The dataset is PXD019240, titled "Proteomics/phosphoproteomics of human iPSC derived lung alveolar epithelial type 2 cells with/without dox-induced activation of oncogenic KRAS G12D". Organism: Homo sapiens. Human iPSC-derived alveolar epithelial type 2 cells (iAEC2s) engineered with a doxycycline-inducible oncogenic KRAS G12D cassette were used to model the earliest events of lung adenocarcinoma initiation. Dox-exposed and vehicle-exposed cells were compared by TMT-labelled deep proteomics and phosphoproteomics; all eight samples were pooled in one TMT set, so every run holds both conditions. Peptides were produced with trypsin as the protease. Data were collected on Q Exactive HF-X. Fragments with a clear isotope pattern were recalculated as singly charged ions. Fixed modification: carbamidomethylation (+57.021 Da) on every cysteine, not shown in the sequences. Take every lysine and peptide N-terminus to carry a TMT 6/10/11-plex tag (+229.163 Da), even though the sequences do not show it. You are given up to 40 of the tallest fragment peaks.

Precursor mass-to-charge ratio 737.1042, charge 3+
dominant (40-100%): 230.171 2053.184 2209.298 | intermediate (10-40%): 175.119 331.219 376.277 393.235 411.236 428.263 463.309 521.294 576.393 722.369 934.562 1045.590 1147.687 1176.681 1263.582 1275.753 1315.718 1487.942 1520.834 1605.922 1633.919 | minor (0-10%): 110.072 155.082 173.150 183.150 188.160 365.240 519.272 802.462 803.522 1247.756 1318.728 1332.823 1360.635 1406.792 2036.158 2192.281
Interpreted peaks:
y1: 376.277
y2: 463.309
y3: 576.393
y5: 803.522
y6: 934.562
y9: 1487.942
b1: 393.235
b2: 521.294
b4: 722.369
b6: 1176.681
b7: 1275.753
b8: 1406.792
b9: 1520.834
b10: 1633.919
a1: 365.240
a7: 1247.756
a10: 1605.922
precursor: 2209.298
tag ion: 230.171
Assignment: YQSNPKVMNLISK
Conf.: confident
Modifications: only the fixed ones; Precursor error: -0.1 ppm; Matched intensity: 61%; Bonds covered: 10 of 12; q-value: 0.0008; Measured neutral mass: 2208.291 Da